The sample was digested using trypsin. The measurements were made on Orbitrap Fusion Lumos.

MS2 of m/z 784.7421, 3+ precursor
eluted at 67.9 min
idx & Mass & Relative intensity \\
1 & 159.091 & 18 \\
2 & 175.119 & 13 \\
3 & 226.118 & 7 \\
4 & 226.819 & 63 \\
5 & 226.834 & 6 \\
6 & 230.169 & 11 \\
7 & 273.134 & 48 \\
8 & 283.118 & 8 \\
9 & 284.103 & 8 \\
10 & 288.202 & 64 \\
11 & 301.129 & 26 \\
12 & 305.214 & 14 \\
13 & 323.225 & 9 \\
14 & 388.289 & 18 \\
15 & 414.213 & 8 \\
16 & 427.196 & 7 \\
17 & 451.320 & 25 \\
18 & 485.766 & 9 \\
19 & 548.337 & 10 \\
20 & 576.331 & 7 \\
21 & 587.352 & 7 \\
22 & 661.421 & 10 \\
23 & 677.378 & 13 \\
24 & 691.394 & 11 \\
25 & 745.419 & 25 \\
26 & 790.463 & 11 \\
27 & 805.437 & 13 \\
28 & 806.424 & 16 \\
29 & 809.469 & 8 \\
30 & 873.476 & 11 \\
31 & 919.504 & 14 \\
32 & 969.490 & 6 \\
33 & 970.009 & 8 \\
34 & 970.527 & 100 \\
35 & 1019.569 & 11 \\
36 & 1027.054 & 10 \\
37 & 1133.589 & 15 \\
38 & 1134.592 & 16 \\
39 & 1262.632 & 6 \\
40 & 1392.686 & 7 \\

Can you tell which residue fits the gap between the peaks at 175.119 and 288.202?
The match is leucine or isoleucine (L/I): gap 113.083, residue mass 113.084.

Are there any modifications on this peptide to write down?
Yes, specifically a TMTpro tag on K5.

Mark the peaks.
{"175.12": "y1 +R", "288.20": "y2 +L", "587.35": "y5 +AID", "745.42": "y7 +SA", "873.48": "y8 +Q", "970.53": "y9 +P", "485.77": "y9++", "1133.59": "y10 +Y", "1262.63": "y11 +E", "970.01": "y14++ +DK[+304.2071]E", "301.13": "b2 +NW", "414.21": "b3 +I", "283.12": "b2-H2O", "284.10": "b2-NH3", "273.13": "a2", "226.12": "int PQ", "548.34": "int DK[+304.2071]", "661.42": "int IDK[+304.2071]", "677.38": "int DK[+304.2071]E", "691.39": "int K[+304.2071]EE", "790.46": "int IDK[+304.2071]E", "806.42": "int DK[+304.2071]EE", "159.09": "imm(W)", "305.21": "tag ion", "1134.59": "y10 isotope"}

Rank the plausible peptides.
{"NWIDK[+304.2071]EEYPQSAAIDLR": "99%"}

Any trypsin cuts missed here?
No cut occurred after K5, so the count is 1.

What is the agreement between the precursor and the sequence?
Calc. m/z 784.7433, error -1.6 ppm.

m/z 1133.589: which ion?
Peak m/z 1133.589 -> y10: the last 10 residues (YPQSAAIDLR), charge 1+.

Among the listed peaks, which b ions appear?
b2 and b3.